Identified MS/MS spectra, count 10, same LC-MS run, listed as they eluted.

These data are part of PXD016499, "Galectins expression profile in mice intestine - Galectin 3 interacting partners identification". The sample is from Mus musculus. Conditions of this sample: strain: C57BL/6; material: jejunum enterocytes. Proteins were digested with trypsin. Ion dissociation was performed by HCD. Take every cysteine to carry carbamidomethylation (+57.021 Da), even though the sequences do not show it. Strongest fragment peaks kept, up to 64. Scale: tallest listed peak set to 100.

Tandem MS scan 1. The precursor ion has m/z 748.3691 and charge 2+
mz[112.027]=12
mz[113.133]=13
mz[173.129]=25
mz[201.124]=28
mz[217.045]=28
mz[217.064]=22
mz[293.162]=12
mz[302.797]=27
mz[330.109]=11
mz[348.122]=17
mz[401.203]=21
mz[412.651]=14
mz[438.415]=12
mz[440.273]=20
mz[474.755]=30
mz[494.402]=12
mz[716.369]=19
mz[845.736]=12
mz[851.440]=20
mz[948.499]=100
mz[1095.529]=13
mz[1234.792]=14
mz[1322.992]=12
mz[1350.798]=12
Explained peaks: y3 +HKR = 440.27, y7 = 851.44, y8 +P = 948.50, y8++ = 474.76, y9 +M(+15.99) = 1095.53, b2 +TV = 201.12, b4 +AE = 401.20, a2 = 173.13, p-CH4SO++ = 716.37, internal AEM(+15.99)-H2O = 330.11, internal AEM(+15.99) = 348.12
Peptide candidates:
#1 TVAEM(+15.99)PPAQDHKR (confidence 90%)
Modifications: oxidation on M5

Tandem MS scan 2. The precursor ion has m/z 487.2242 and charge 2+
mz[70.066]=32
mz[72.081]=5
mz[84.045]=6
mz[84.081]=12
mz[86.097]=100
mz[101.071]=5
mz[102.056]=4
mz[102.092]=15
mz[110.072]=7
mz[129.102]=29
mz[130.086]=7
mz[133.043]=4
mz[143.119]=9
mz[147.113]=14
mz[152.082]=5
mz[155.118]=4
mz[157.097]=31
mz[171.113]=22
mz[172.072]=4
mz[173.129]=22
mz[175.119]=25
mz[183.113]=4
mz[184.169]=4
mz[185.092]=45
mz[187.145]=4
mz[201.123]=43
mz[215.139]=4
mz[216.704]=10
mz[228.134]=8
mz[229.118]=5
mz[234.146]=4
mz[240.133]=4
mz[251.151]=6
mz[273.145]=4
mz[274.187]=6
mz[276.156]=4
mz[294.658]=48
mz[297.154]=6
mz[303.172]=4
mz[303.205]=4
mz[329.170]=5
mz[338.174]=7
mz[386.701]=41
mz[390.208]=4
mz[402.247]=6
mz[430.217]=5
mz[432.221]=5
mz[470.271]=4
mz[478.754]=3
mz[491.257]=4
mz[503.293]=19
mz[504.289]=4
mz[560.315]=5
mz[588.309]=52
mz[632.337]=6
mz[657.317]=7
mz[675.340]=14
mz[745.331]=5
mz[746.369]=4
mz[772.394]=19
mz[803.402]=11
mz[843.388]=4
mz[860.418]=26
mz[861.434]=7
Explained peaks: y1 +K = 147.11, y2 +S = 234.15, y4 +HV = 470.27, y6 +CD = 745.33, b2 +DL = 229.12, y1-H2O = 129.10, y1-NH3 = 130.09, a2 = 201.12, imm(V) = 72.08, imm(K-NH3) = 84.08, imm(L/I) = 86.10, imm(H) = 110.07, imm(C(cam)) = 133.04
Peptide candidates:
#1 DLCDHVSK (confidence 95%)
Modifications: only the fixed ones

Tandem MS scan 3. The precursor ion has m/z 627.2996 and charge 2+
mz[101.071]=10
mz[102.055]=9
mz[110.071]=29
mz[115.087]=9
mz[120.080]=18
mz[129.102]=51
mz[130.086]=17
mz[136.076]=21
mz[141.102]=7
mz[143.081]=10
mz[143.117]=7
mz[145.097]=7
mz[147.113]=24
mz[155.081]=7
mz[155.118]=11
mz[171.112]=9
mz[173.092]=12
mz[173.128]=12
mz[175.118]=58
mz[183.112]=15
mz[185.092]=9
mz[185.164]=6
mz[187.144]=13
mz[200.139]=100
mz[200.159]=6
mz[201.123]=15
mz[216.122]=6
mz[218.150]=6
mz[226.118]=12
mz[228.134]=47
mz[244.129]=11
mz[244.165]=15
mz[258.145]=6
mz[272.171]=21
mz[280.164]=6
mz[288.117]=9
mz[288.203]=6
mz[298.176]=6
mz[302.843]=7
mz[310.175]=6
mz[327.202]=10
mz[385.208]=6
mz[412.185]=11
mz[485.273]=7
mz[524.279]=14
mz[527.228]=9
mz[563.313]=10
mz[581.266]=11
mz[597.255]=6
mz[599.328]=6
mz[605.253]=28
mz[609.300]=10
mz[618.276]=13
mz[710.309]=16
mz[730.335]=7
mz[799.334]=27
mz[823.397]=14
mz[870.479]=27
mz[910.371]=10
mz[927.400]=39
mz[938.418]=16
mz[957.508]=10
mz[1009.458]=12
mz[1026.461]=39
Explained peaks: y1 +R = 175.12, y4 +SYV = 524.28, y6 +CD = 799.33, y7 +Q = 927.40, y8 +V = 1026.46, b2 +NI = 228.13, b3 +V = 327.20, y7-NH3 = 910.37, b3-NH3 = 310.18, a2 = 200.14, imm(Q) = 101.07, imm(Y) = 136.08
Peptide candidates:
#1 NIVQCDSYVR (confidence 99%)
Modifications: only the fixed ones
Probably co-isolated: AATADLEQYDR (2+), giving b2 = 143.08, b3 = 244.13, y4 = 581.27, y5 = 710.31, y6 = 823.40, y7 = 938.42, y8 = 1009.46

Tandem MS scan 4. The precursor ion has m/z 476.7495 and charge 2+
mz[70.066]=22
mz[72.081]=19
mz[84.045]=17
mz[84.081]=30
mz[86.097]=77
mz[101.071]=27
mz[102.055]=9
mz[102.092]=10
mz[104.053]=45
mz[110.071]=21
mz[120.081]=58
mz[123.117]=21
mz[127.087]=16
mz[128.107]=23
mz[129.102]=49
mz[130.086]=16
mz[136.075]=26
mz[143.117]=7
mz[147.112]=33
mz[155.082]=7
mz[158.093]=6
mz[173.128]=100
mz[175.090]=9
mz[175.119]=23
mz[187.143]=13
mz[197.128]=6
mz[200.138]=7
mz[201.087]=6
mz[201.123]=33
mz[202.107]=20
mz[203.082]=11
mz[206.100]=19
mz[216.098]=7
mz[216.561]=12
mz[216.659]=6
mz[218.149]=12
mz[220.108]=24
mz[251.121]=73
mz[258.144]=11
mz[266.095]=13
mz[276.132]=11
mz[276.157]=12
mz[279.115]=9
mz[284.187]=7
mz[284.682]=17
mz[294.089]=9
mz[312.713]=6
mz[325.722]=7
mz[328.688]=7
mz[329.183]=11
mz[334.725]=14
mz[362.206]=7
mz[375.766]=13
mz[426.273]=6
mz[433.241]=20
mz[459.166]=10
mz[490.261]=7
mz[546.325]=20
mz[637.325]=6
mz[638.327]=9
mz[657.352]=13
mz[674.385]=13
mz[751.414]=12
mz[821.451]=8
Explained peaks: y1 +K = 147.11, y2 +A = 218.15, y4 +SQ = 433.24, y5 +L = 546.33, y6 +Q = 674.39, y7 +F = 821.45, b2 +MF = 279.12, y1-H2O = 129.10, y1-NH3 = 130.09, y2-H2O = 200.14, y2-NH3 = 201.12, y3-NH3 = 329.18, y6-NH3 = 657.35, y6-H2O++ = 328.69, a2 = 251.12, imm(Q-NH3) = 84.05, imm(K-NH3) = 84.08, imm(L/I) = 86.10, imm(Q) = 101.07, imm(M) = 104.05, imm(F) = 120.08
Peptide candidates:
#1 MFQLSQAK (confidence 99%)
Modifications: none

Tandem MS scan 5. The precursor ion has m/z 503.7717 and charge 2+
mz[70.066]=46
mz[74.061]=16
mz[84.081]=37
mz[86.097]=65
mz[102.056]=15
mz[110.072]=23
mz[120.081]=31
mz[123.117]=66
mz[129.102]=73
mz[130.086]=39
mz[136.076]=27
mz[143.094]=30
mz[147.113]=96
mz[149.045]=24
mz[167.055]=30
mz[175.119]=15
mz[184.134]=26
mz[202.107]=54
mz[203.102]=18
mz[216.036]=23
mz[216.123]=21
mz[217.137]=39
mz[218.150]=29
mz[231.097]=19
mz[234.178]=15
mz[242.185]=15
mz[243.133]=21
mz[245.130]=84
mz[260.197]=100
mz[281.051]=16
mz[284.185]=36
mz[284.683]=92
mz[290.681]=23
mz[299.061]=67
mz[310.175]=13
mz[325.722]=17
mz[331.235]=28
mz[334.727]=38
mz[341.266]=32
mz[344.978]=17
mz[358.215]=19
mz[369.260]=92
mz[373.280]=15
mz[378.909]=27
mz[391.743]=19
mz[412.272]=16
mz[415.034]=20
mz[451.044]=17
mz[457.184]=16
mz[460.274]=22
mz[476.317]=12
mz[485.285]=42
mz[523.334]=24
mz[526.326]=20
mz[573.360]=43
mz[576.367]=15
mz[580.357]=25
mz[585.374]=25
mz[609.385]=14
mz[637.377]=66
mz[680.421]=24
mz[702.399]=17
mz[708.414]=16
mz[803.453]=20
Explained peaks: y1 +K = 147.11, y2 +Y = 310.18, y1-H2O = 129.10, y1-NH3 = 130.09, y6-NH3 = 803.45, imm(K-NH3) = 84.08, imm(L/I) = 86.10, imm(H) = 110.07, imm(F) = 120.08, imm(Y) = 136.08
Peptide candidates:
#1 ADFHLIYK (confidence 90%)
Modifications: none

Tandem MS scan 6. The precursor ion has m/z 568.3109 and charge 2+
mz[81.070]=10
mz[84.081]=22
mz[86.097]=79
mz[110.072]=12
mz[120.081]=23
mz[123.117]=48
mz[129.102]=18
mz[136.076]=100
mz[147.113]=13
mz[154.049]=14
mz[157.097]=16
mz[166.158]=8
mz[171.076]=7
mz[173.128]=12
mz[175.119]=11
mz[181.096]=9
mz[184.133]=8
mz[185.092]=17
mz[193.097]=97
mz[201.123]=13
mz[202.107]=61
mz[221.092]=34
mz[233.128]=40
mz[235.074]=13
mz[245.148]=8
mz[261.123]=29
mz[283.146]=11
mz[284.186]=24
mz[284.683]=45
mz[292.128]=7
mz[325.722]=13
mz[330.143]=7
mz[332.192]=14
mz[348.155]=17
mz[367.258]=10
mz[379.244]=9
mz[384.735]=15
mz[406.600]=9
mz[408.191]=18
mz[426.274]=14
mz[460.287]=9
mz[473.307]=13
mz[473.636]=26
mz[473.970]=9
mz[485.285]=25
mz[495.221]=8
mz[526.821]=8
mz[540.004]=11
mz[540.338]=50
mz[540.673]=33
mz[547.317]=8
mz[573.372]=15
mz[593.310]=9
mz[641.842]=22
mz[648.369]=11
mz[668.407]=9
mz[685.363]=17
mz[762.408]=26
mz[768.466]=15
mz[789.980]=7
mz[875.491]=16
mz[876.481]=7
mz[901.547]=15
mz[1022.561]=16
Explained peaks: y1 +R = 175.12, y5 = 573.37, y8 +SQL = 901.55, b2 +SM(+15.99) = 235.07, b2-CH4SO = 171.08, imm(L/I) = 86.10
Peptide candidates:
#1 SM(+15.99)SQLAILTR (confidence 90%)
Modifications: oxidation on M2

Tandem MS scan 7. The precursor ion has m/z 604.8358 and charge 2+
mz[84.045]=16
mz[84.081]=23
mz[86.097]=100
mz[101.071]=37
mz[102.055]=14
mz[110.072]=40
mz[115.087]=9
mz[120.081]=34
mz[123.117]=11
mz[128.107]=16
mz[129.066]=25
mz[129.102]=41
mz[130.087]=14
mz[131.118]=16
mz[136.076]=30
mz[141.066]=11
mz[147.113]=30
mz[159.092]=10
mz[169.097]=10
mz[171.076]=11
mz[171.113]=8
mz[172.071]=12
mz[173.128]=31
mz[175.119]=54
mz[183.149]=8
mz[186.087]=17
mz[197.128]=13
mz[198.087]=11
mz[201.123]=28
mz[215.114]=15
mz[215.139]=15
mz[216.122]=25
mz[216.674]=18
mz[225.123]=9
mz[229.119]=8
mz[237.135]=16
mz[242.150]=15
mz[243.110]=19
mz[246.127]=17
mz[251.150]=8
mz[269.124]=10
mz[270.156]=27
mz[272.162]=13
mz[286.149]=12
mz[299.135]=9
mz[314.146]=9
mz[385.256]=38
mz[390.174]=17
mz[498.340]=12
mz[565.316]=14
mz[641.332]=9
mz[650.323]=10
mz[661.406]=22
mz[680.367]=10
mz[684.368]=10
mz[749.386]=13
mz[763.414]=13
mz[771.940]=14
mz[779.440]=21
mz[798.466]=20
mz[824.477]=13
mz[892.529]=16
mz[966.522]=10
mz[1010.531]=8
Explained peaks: y1 +R = 175.12, y4 +QVY = 565.32, y6 +TL = 779.44, y7 +L = 892.53, b2-H2O = 171.08, b3-H2O = 299.14, imm(Q-NH3) = 84.05, imm(L/I) = 86.10, imm(Q) = 101.07, imm(Y) = 136.08
Peptide candidates:
#1 STQLTLQVYR (confidence 90%)
Modifications: none

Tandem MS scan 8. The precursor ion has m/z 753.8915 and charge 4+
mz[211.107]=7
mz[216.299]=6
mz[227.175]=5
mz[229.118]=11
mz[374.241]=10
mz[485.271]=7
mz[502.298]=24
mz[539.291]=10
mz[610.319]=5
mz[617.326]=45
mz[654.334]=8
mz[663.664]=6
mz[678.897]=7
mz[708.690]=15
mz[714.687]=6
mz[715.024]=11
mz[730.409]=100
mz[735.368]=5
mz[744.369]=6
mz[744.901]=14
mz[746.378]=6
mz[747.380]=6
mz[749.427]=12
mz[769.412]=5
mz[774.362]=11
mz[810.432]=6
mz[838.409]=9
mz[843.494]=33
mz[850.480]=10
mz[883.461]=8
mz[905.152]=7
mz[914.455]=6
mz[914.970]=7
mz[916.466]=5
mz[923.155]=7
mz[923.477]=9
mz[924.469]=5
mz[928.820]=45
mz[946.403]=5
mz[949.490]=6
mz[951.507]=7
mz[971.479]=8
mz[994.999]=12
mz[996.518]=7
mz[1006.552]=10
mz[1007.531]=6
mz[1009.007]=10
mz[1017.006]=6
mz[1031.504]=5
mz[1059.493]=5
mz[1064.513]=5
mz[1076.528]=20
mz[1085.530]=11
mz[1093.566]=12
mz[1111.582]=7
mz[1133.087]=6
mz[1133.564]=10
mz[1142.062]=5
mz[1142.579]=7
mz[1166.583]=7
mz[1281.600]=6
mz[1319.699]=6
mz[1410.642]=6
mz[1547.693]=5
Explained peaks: y4 = 374.24, y5 +Q = 502.30, y6 +D = 617.33, y7 +L = 730.41, y8 +I = 843.49, y9 +Y = 1006.55, y10 +C = 1166.58, y11 +D = 1281.60, y12 +E = 1410.64, y13 +H = 1547.69, y13++ = 774.36, y14++ +K = 838.41, y16++ +LL = 951.51, y17++ +D = 1009.01, y23+++ = 905.15, y24+++ +A = 928.82, b2 +EV = 229.12, b10 = 1111.58, b18++ = 1085.53, b19++ +I = 1142.06, y5-NH3 = 485.27, y18-NH3++ = 1064.51, b2-H2O = 211.11, b5-H2O = 539.29, b7-H2O = 749.43, b8-H2O = 850.48, b10-H2O = 1093.57, b16-H2O++ = 914.97, b17-H2O++ = 995.00, b18-H2O++ = 1076.53, b19-H2O++ = 1133.09, b19-NH3++ = 1133.56, internal LL = 227.18
Peptide candidates:
#1 EVATRPLTQDLLKHEDCYILDQGGLK (confidence 99%)
Modifications: only the fixed ones

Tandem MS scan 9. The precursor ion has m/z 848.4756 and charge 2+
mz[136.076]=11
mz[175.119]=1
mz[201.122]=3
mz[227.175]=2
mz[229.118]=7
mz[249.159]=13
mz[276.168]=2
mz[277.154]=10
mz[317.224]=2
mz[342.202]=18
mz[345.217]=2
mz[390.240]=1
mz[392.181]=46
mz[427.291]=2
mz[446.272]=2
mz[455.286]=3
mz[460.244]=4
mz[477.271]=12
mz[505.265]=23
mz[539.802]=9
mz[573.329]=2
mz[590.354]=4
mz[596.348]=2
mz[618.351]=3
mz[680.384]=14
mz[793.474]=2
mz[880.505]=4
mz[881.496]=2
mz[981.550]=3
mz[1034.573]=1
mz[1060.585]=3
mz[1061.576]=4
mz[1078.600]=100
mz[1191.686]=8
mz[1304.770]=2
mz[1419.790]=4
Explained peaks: y1 +R = 175.12, y2 +T = 276.17, y4 +AV = 446.27, y6 +PH = 680.38, y7 +L = 793.47, y8 +S = 880.51, y9 +T = 981.55, y10 +P = 1078.60, y10++ = 539.80, y11 +L = 1191.69, y11++ = 596.35, y12 +L = 1304.77, y13 +D = 1419.79, b2 +YI = 277.15, b3 +D = 392.18, b4 +L = 505.27, b5 +L = 618.35, y10-H2O = 1060.59, y10-NH3 = 1061.58, a2 = 249.16, a4 = 477.27, a5 = 590.35, internal SL = 201.12, internal LL = 227.18, internal ID = 229.12, internal IDL = 342.20, internal IDLL = 455.29, imm(Y) = 136.08
Peptide candidates:
#1 YIDLLPTSLPHAVTR (confidence 99%)
Modifications: none

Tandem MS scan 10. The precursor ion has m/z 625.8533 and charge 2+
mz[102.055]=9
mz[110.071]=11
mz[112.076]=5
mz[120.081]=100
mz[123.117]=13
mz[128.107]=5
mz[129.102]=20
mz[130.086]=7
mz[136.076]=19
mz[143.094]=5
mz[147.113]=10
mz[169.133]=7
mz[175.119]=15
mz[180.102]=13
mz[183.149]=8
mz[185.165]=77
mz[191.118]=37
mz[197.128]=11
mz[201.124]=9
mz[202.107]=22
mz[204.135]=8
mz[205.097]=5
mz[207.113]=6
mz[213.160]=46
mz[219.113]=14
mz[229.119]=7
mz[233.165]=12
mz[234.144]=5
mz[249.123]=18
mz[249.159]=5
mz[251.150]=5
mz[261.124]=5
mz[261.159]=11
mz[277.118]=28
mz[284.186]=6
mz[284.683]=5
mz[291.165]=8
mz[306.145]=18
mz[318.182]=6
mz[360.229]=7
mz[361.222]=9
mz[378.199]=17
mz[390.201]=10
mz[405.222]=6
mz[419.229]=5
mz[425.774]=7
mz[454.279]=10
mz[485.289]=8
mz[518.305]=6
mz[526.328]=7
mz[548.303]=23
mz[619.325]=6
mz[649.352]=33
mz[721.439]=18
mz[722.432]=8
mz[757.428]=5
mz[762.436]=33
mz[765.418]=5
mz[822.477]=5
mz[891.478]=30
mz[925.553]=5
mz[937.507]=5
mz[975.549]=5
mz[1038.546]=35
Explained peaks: y1 +K = 147.11, y2 +S = 234.14, y3 +G = 291.17, y4 +S = 378.20, y6 +GL = 548.30, y7 +T = 649.35, y8 +L = 762.44, y9 +E = 891.48, y10 +F = 1038.55, b2 +VL = 213.16, b3 +F = 360.23, y1-H2O = 129.10, y1-NH3 = 130.09, a2 = 185.17, internal LS = 201.12, internal LF-CO = 233.17, internal FE-CO = 249.12, internal LF = 261.16, internal FE = 277.12, internal LFE = 390.20, imm(E) = 102.06, imm(F) = 120.08
Peptide candidates:
#1 VLFELTGLSGSK (confidence 99%)
Modifications: none
Probably co-isolated: AFTGFIVEADTPGIHIGK (3+), giving y2 = 204.14, b2 = 219.11, y4 = 454.28, y7 = 721.44, y8 = 822.48, y9 = 937.51